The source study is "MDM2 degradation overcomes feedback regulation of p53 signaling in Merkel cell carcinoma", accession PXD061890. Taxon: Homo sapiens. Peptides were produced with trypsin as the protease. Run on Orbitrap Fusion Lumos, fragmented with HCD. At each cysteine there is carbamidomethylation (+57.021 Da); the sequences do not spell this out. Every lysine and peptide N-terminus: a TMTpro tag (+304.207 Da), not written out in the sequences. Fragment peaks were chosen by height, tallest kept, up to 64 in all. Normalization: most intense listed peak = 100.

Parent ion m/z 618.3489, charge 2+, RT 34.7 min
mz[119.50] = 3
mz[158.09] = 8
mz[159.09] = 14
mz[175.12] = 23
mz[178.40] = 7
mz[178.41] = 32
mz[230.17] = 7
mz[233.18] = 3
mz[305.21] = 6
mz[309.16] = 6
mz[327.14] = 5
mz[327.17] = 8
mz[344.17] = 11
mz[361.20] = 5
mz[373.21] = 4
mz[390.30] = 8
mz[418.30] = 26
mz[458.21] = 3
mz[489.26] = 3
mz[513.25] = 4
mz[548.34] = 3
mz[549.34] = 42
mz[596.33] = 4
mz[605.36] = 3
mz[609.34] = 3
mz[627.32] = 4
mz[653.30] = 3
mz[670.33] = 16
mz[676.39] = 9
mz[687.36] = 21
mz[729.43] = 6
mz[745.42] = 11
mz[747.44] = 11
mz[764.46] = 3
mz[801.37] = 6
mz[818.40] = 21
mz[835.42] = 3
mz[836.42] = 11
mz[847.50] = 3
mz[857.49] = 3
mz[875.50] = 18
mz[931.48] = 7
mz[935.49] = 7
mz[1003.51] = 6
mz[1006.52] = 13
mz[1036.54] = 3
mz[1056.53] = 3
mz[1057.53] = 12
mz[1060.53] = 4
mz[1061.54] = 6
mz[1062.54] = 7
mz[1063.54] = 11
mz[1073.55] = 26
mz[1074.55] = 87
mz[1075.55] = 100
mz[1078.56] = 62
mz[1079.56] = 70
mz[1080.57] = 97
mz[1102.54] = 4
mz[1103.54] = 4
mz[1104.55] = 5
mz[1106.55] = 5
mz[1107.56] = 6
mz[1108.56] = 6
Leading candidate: LMPTQWR - 0.99
PTMs: only the fixed ones; Calculated monoisotopic mass: 1234.6817 Da; Explained intensity: 29%; Protein match: Cell division cycle 5-like protein (CDC5L, Q99459); Organism: Homo sapiens; Observed mass: 1234.683 Da; Residues whose order the peaks leave open: P3-T4
Annotated peaks:
175.12 → y1
361.20 → y2
489.26 → y3
687.36 → y5
818.40 → y6
418.30 → b1
549.34 → b2
747.44 → b4
875.50 → b5
158.09 → y1-NH3
344.17 → y2-NH3
670.33 → y5-NH3
801.37 → y6-NH3
729.43 → b4-H2O
857.49 → b5-H2O
390.30 → a1
847.50 → a5
609.34 → precursor-H2O^2+
309.16 → int PTQ-H2O
327.17 → int PTQ
458.21 → int MPTQ
513.25 → int PTQW
159.09 → imm(W)
305.21 → cleaved tag
Likely also present: SVGGACVLVA, 2+, precursor 618.85. Ions: b3 548.34, b4 605.36, b5 676.39, b6 836.42, b7 935.49